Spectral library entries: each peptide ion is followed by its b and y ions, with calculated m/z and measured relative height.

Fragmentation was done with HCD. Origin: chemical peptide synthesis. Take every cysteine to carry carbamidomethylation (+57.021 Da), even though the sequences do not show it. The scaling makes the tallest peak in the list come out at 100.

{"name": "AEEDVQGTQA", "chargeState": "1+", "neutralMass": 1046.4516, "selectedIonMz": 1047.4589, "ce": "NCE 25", "masses": [201.087,218.114,319.161,330.130,445.157,504.241,544.225,603.310,672.284,729.305,830.353,847.379,958.411], "heights": [14,7,5,9,33,100,69,14,91,30,63,21,43], "assignment": ["b2","y2","y3","b3","b4","y5","b5","y6","b6","b7","b8","y8","b9"]}

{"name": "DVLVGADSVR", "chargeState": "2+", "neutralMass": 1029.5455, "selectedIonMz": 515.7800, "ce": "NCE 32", "masses": [175.119,215.103,328.187,361.219,427.255,476.246,547.283,604.305,703.373,816.457], "heights": [7,50,29,12,2,5,8,100,55,25], "assignment": ["y1","b2","b3","y3","b4","y4","y5","y6","y7","y8"]}

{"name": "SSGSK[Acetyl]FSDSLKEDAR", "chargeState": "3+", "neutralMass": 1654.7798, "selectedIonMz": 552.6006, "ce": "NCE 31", "masses": [175.071,175.119,232.093,246.156,309.664,319.125,361.183,409.722,467.235,489.230,490.226,510.751,584.286,618.321,669.338,712.854,731.405,741.365,784.881,818.437,933.464,1020.496,1167.564], "heights": [25,4,4,78,5,1,6,16,7,1,20,34,100,22,53,33,7,90,13,15,13,30,22], "assignment": ["b2","y1","b3","y2","y5²⁺","b4","y3","y7²⁺","y8²⁺","b5","y4","y9²⁺","y10²⁺","y5","y11²⁺","y12²⁺","y6","y13²⁺","y14²⁺","y7","y8","y9","y10"]}

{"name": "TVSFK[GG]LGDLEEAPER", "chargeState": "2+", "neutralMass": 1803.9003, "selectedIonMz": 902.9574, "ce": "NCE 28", "masses": [175.119,201.123,288.155,401.214,472.251,601.294,677.362,685.849,730.337,759.383,790.446,802.899,843.421,847.467,852.434,958.448,962.494,1015.469,1075.578,1128.553,1204.621,1333.663,1370.691,1404.701,1517.759,1604.792], "heights": [6,12,8,34,20,12,19,22,15,22,19,40,21,2,3,15,5,100,2,79,7,4,19,6,5,9], "assignment": ["y1","b2","b3","y3","y4","y5","b5","y11²⁺","y6","y12²⁺","b6","y13²⁺","y7","b7","y14²⁺","y8","b8","y9","b9","y10","b10","b11","y11","b12","y12","y13"]}

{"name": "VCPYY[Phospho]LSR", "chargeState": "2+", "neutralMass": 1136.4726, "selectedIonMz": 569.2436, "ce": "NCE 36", "masses": [175.119,260.106,262.151,375.235,439.694,519.709,618.265,781.328,876.336,878.381,1038.411], "heights": [18,12,6,6,26,2,15,33,8,100,1], "assignment": ["y1","b2","y2","y3","y6²⁺","y7²⁺","y4","y5","b6","y6","y7"]}

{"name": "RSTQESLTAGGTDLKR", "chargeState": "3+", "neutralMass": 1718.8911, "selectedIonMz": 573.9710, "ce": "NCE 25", "masses": [373.711,409.230,452.230,459.754,689.321,689.394,746.416,802.405,817.453,903.453,918.500], "heights": [17,33,50,50,33,33,100,50,50,17,33], "assignment": ["y7²⁺","y8²⁺","b8²⁺","y9²⁺","b6","y6","y7","b7","y8","b8","y9"]}

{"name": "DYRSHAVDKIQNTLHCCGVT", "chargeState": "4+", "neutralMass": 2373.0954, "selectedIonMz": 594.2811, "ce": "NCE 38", "masses": [110.071,120.066,219.134,279.098,330.148,365.667,415.201,435.199,472.715,510.255,522.231,536.762,547.950,593.304,593.636,646.979,647.309,657.333,659.290,714.355,719.330,730.327,764.879,821.421,829.395,889.950,944.422,970.459,1072.517], "heights": [74,100,5,1,31,32,16,5,26,6,4,21,3,20,17,8,6,7,17,8,4,13,10,18,17,12,18,2,4], "assignment": ["imm. H","y1","y2","b2","b5²⁺","b6²⁺","b7²⁺","b3","b8²⁺","b13³⁺","b4","b9²⁺","b14³⁺","b10²⁺","b15³⁺","b16³⁺","y17³⁺","b11²⁺","b5","b12²⁺","b18³⁺","b6","b13²⁺","b14²⁺","b7","b15²⁺","b8","y17²⁺","b9"]}

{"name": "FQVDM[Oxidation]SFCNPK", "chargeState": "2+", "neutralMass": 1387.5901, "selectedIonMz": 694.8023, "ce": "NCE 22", "masses": [147.113,244.166,276.134,358.208,375.203,450.191,490.230,518.239,557.239,621.268,637.265,665.308,724.297,752.340,899.375,1014.402,1031.396,1113.470,1145.439,1241.529], "heights": [4,82,71,35,21,9,15,40,51,24,31,39,7,100,57,50,10,48,26,5], "assignment": ["y1","y2","b2","y3","b3","y7²⁺","b4","y4","y9²⁺","y10²⁺","b5","y5","b6","y6","y7","y8","b8","y9","b9","y10"]}